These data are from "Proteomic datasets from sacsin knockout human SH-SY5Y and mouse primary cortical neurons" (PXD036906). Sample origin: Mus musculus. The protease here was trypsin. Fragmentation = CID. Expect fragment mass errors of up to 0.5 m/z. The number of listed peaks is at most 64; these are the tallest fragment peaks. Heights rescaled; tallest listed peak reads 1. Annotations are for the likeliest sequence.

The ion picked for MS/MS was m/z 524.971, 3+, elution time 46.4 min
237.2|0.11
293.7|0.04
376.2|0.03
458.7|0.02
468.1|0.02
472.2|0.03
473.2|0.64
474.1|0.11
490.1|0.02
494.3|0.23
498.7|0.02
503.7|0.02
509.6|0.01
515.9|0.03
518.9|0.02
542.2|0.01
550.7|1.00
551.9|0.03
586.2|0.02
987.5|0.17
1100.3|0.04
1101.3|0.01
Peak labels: {"y1": 376.2, "y2": 473.2, "y2++": 237.2, "y3": 586.2, "y3++": 293.7, "b8": 987.5, "b8++": 494.3, "b9": 1100.3, "b9++": 550.7, "y2 13C": 474.1, "b9 13C": 1101.3}
Possible peptides:
- [+229.1629]-IGNTEDGALPK[+229.1629] - probable, 90%
Modifications: a TMT 6/10/11-plex tag on the N-terminus and a TMT 6/10/11-plex tag on K11
Chemical formula: C63[13C]8H119N15[15N]2O22
Calculated mass: 1571.8925 Da
Explained intensity: 91%
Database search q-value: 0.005
Protein match: (E3-independent) E2 ubiquitin-conjugating enzyme UBE2O (Ube2o, Q6ZPJ3)
Protein positions: 657-667